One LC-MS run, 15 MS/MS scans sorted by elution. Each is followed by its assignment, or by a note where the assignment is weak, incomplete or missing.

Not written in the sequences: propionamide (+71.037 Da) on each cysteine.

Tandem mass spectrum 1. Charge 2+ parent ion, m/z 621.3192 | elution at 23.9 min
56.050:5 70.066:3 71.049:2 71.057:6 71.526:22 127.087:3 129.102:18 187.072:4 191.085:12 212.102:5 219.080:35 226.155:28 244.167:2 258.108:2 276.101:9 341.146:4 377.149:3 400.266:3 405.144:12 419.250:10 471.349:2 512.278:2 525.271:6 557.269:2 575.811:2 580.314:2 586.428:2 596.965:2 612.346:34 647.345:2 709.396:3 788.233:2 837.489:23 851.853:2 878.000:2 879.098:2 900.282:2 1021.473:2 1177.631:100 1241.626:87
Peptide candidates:
1) M(ox)AGEPKPDRPK (99%)
Peak labels:
ion	m/z
P immonium	70.066
y1-H2O	129.102
a2	191.085
b3-CH4SO	212.102
b2	219.080
y2-H2O	226.155
y2	244.167
AGE internal	258.108
b3	276.101
b4-CH4SO	341.146
a4	377.149
y3	400.266
b4	405.144
y7++	419.250
y9++	512.278
y5	612.346
y7	837.489
precursor	1241.626

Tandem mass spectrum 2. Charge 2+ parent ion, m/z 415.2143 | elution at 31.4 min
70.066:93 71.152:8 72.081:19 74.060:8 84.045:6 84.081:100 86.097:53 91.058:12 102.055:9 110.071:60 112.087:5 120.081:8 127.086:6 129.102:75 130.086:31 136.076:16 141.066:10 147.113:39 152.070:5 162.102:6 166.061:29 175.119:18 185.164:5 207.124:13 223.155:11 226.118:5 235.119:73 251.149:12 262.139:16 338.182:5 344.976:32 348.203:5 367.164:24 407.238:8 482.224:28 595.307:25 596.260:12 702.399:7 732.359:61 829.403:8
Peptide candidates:
1) PHIGYDK (98%)
Peak labels:
ion	m/z
P immonium	70.066
K-NH3 immonium	84.081
L/I immonium	86.097
H immonium	110.071
y1-H2O	129.102
y1-NH3	130.086
Y immonium	136.076
y1	147.113
a2	207.124
HI-CO internal	223.155
b2	235.119
HI internal	251.149
y2	262.139
b3	348.203
y4	482.224
y5	595.307
y6	732.359

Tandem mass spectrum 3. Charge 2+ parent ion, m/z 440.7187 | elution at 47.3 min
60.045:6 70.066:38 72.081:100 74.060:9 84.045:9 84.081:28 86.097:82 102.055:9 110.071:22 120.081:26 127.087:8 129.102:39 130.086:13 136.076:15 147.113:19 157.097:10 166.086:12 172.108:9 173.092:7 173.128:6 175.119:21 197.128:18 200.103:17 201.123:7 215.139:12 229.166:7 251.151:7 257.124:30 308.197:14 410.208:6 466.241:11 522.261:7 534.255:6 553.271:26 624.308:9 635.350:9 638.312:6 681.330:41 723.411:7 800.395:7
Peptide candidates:
1) (carb)-GVGASGSFR (80%)
Peak labels:
ion	m/z
S immonium	60.045
V immonium	72.081
F immonium	120.081
a2	172.108
y1	175.119
b2	200.103
b3	257.124
y4	466.241
y5	553.271
y6	624.308
y7	681.330

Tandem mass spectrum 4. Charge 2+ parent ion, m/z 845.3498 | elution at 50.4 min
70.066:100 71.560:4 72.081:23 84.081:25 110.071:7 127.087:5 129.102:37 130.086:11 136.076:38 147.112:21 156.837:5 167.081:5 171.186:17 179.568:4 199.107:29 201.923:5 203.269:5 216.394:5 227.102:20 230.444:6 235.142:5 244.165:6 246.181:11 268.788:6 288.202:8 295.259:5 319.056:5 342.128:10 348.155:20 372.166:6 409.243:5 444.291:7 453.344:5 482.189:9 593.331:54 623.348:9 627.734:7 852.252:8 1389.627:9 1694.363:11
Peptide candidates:
1) PEDGM(ox)ADYSDPSYVK (85%)
Peak labels:
ion	m/z
P immonium	70.066
V immonium	72.081
K-NH3 immonium	84.081
y1-H2O	129.102
y1-NH3	130.086
Y immonium	136.076
y1	147.112
a2	199.107
b2	227.102
y2	246.181
b3	342.128
PSY internal	348.155
y3	409.243
b5-CH4SO	482.189
y5	593.331

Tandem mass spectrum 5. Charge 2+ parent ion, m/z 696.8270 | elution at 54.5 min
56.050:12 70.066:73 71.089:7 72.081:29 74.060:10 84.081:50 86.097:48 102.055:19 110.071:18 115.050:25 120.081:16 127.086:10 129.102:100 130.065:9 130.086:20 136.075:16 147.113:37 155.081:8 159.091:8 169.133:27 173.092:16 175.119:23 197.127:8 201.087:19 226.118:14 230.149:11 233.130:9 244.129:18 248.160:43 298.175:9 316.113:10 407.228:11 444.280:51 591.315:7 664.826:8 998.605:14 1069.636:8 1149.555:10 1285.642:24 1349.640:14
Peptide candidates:
1) AEDK(carb)EWM(ox)PVTK (50%)
2) (carb)-AEDKEWM(ox)PVTK (30%)
The peaks do not settle the modification site.
Peak labels, taking the likeliest candidate:
ion	m/z
P immonium	70.066
V immonium	72.081
T immonium	74.060
K-NH3 immonium	84.081
E immonium	102.055
y1-H2O	129.102
y1-NH3	130.086
y1	147.113
W immonium	159.091
a2	173.092
b2	201.087
y2-H2O	230.149
y2	248.160
PVT internal	298.175
b3	316.113
y4	444.280
y5	591.315
precursor-CH4SO++	664.826

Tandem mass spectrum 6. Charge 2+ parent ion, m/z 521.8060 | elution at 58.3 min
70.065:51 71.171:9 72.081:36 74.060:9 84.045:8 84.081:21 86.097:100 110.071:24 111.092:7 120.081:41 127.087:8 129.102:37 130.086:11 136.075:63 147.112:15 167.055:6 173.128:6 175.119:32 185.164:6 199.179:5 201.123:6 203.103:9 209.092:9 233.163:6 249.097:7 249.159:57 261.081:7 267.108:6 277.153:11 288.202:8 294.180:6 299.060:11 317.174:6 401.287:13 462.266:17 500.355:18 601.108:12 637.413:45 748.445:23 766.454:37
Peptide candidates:
1) YIEHVLLR (99%)
Peak labels:
ion	m/z
V immonium	72.081
E-H2O immonium	84.045
L/I immonium	86.097
H immonium	110.071
Y immonium	136.075
y1	175.119
EH-H2O internal	249.097
a2	249.159
EH internal	267.108
b2	277.153
y2	288.202
y3	401.287
y4	500.355
y5	637.413
y6-H2O	748.445
y6	766.454

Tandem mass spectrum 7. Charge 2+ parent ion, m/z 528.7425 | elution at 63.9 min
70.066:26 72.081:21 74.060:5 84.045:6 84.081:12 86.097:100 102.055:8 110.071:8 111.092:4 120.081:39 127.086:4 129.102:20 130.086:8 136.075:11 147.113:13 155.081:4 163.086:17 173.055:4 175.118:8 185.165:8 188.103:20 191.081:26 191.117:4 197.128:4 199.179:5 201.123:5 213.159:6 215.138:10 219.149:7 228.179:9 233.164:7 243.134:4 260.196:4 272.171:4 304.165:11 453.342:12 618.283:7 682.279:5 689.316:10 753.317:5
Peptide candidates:
1) (carb)-FIASTGM(ox)DR (45%)
Peak labels:
ion	m/z
T immonium	74.060
L/I immonium	86.097
F immonium	120.081
a1	163.086
y1	175.118
b1	191.081
b2	304.165
y6-CH4SO	618.283
y6	682.279
y7-CH4SO	689.316
y7	753.317

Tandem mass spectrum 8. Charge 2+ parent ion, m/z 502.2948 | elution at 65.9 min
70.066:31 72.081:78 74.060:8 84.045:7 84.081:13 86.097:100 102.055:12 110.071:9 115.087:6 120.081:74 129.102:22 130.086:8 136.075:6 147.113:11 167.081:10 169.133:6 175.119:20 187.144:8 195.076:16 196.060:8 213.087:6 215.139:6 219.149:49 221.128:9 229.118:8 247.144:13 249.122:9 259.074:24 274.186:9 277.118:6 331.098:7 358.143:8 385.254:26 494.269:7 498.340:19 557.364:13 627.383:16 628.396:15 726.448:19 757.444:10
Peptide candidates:
1) VFEAPTIVK (75%)
Peak labels:
ion	m/z
P immonium	70.066
V immonium	72.081
T immonium	74.060
E-H2O immonium	84.045
K-NH3 immonium	84.081
L/I immonium	86.097
E immonium	102.055
F immonium	120.081
y1-H2O	129.102
y1-NH3	130.086
y1	147.113
TI-CO internal	187.144
TI internal	215.139
a2	219.149
b2	247.144
FE-CO internal	249.122
FE internal	277.118
y5	557.364
y6	628.396
y7	757.444

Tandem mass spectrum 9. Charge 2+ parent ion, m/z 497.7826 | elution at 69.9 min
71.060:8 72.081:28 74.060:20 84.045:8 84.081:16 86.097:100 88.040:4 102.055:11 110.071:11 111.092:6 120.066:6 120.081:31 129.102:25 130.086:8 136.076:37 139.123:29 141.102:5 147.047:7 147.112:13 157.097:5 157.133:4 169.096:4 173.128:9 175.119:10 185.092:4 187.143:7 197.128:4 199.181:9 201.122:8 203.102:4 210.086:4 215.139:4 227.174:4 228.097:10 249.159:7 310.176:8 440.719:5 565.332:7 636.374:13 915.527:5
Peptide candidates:
1) ASVTTPKYK (35%)
2) (carb)-TITLNVYK (20%)
Another sequence also explains some of the peaks.
Peak labels, taking the likeliest candidate:
ion	m/z
V immonium	72.081
T immonium	74.060
K-NH3 immonium	84.081
y1-H2O	129.102
y1-NH3	130.086
Y immonium	136.076
y1	147.112
y2	310.176
y5	636.374

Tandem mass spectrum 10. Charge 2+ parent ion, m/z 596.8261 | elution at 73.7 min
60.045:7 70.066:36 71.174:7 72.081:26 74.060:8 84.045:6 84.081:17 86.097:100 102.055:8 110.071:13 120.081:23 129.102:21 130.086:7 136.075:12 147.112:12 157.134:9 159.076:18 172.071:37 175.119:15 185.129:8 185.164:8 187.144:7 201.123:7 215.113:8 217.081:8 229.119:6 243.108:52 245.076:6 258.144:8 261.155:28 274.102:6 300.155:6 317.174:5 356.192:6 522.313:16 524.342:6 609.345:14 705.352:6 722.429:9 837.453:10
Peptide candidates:
1) (carb)-GAALDLSPLHR (85%)
Peak labels:
ion	m/z
S immonium	60.045
P immonium	70.066
L/I immonium	86.097
H immonium	110.071
AL-CO internal	157.134
b2	172.071
y1	175.119
AL internal	185.129
LS internal	201.123
a3	215.113
LD internal	229.119
b3	243.108
ALD internal	300.155
b4	356.192
y4	522.313
y5	609.345
y6	722.429
y7	837.453

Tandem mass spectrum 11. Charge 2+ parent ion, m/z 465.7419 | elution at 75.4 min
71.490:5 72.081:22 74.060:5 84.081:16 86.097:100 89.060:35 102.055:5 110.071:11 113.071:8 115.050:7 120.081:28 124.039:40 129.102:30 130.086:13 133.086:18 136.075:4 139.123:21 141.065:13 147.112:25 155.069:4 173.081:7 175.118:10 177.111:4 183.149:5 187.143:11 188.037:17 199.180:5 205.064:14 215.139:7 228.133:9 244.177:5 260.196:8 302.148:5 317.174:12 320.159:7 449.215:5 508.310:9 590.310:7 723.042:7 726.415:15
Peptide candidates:
1) GM(ox)AFTFLK (99%)
Peak labels:
ion	m/z
T immonium	74.060
K-NH3 immonium	84.081
L/I immonium	86.097
F immonium	120.081
y1-H2O	129.102
y1-NH3	130.086
b2-CH4SO	141.065
y1	147.112
b2	205.064
y2	260.196
AFT-H2O internal	302.148
AFT internal	320.159
y4	508.310
y6	726.415

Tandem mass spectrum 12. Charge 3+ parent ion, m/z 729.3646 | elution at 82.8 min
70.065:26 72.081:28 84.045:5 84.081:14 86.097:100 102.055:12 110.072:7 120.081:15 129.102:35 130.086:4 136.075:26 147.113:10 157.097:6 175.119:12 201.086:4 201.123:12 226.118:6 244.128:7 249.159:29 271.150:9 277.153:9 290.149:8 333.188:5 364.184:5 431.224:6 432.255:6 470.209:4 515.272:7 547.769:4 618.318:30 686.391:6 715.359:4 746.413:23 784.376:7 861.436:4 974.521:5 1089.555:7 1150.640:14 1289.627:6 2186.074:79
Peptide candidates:
1) (carb)-ARPFPDGLAEDIDKGEVSAR (85%)
Peak labels:
ion	m/z
P immonium	70.065
V immonium	72.081
E-H2O immonium	84.045
K-NH3 immonium	84.081
L/I immonium	86.097
E immonium	102.055
F immonium	120.081
y1	175.119
AE internal	201.086
DK internal	244.128
b2	271.150
y3	333.188
b6++	364.184
y8++	431.224
y4	432.255
b4	515.272
y6	618.318
y7	746.413
b7	784.376
y8	861.436
y9	974.521
y10	1089.555
y12	1289.627
precursor	2186.074

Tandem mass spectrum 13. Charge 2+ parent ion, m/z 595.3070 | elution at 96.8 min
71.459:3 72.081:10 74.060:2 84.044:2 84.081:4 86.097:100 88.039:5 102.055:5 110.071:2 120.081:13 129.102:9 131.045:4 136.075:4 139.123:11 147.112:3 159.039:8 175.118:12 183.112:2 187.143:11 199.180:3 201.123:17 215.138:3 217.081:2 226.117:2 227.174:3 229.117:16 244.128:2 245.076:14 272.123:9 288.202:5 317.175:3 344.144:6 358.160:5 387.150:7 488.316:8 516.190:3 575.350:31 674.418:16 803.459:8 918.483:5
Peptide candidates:
1) (carb)-DIDEVSSLLR (90%)
Peak labels:
ion	m/z
V immonium	72.081
E-H2O immonium	84.044
L/I immonium	86.097
D immonium	88.039
E immonium	102.055
a1	131.045
b1	159.039
y1	175.118
SL-H2O internal	183.112
LL-CO internal	199.180
SL internal	201.123
DE-CO internal	217.081
LL internal	227.174
ID internal	229.117
a2	244.128
DE internal	245.076
b2	272.123
y2	288.202
DEV internal	344.144
IDE internal	358.160
b3	387.150
y4	488.316
b4	516.190
y5	575.350
y6	674.418
y7	803.459
y8	918.483

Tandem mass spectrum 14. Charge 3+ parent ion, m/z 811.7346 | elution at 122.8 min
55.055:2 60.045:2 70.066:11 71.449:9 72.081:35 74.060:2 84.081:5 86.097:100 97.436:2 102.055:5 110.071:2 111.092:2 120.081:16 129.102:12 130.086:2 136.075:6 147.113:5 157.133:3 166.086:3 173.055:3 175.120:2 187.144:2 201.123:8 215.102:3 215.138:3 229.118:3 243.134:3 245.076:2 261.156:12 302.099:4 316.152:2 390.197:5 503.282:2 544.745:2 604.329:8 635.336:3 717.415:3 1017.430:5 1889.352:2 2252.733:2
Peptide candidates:
1) SDKEVDEVDAALSDLEITLEGGK (90%)
Peak labels:
ion	m/z
a1	60.045
V immonium	72.081
y1++	74.060
K-NH3 immonium	84.081
L/I immonium	86.097
E immonium	102.055
y1-H2O	129.102
y1-NH3	130.086
y1	147.113
b3++	166.086
IT-CO internal	187.144
LS internal	201.123
VD internal	215.102
IT internal	215.138
EV internal	229.118
LE internal	243.134
DE internal	245.076
y3	261.156
LSD internal	316.152
y4	390.197
y5	503.282
b10++	544.745
y6	604.329
y7	717.415
b9	1017.430

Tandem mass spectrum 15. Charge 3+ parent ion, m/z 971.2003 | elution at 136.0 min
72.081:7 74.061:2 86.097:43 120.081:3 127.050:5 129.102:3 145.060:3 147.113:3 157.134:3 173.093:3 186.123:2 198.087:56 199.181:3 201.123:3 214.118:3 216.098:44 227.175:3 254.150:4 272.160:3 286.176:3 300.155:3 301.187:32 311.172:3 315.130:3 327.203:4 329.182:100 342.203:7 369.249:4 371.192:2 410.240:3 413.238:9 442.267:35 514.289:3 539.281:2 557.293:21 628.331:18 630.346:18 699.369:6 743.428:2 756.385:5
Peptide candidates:
1) (carb)-TALLDAAGVASLLTTAEVVVTEIPKEEK (40%)
Peak labels:
ion	m/z
V immonium	72.081
y1++	74.061
L/I immonium	86.097
y1-H2O	129.102
b1	145.060
y1	147.113
TA internal	173.093
b2-H2O	198.087
LL-CO internal	199.181
SL internal	201.123
b2	216.098
LL internal	227.175
ASL-H2O internal	254.150
ASL internal	272.160
LDA internal	300.155
a3	301.187
b3-H2O	311.172
DAAG internal	315.130
b3	329.182
LLD internal	342.203
LDAA internal	371.192
ALLD internal	413.238
b4	442.267
b5-H2O	539.281
b5	557.293
b6	628.331
y5	630.346
b7	699.369
y6	743.428
b8	756.385

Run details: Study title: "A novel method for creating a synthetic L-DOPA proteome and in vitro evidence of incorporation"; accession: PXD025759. Species sampled: Homo sapiens. Sample conditions: strain: SH-SY5Y; material: cell lysate tryptic digest (pooled, untreated cells); treatment: tyrosinase conversion; dose: tyrosinase:peptide 1:1. Cleaved with trypsin. Instrument for these spectra: Q Exactive.